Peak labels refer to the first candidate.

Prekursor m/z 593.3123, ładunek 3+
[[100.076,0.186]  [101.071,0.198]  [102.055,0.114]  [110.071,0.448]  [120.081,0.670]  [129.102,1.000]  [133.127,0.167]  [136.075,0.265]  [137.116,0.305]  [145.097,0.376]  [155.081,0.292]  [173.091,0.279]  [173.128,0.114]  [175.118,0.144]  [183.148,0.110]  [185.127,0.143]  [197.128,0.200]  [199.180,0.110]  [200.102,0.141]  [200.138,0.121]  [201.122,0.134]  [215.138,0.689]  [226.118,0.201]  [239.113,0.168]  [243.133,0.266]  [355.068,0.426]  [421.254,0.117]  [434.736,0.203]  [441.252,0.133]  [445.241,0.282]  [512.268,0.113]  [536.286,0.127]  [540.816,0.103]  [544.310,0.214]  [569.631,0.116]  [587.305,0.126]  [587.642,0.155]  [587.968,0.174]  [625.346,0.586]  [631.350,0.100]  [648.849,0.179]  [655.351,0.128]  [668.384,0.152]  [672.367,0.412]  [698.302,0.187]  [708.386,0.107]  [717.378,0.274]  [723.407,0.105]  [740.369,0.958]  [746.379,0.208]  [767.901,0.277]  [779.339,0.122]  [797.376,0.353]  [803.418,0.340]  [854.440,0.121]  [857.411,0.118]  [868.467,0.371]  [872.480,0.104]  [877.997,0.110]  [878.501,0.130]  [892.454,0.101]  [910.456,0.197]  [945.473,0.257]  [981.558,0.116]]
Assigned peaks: y1 +R = 175.118; y3 +VF = 421.254; y5 +GF = 625.346; y6 +D = 740.369; y7 +K = 868.467; y7++ = 434.736; y8 +L = 981.558; y9++ +V = 540.816; y11++ +TD = 648.849; y12++ +H = 717.378; y13++ +T = 767.901; y13+++ = 512.268; y14++ +A = 803.418; y15+++ +T = 569.631; b2 +AT = 173.091; b7 = 698.302; b8 +V = 797.376; b9 +L = 910.456; b2-H2O = 155.081; b3-H2O = 226.118; b9-H2O = 892.454; a2 = 145.097; parent-H2O+++ = 587.305; parent-NH3+++ = 587.642; internal-TH = 239.113; immonium H = 110.071; immonium F = 120.081
Peptide: ATATHTDVLKDGFVFR
ID confidence: very high
Modifications: none
Explained intensity: 49%
Neutral mass: 1776.915 Da
Residues the ladder does not order: T6-D7, G12-F13, V14-F15

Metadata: Source organism: Homo sapiens. Sample conditions: extract: whole proteome; method: triplex SILAC (light/medium/heavy), basic reversed-phase fractionation, Q Exactive; silac mix: light lenalidomide 1 uM, medium lenalidomide 10 uM, heavy DMSO; fraction: 14. Proteins were digested with trypsin. Frag. method: HCD.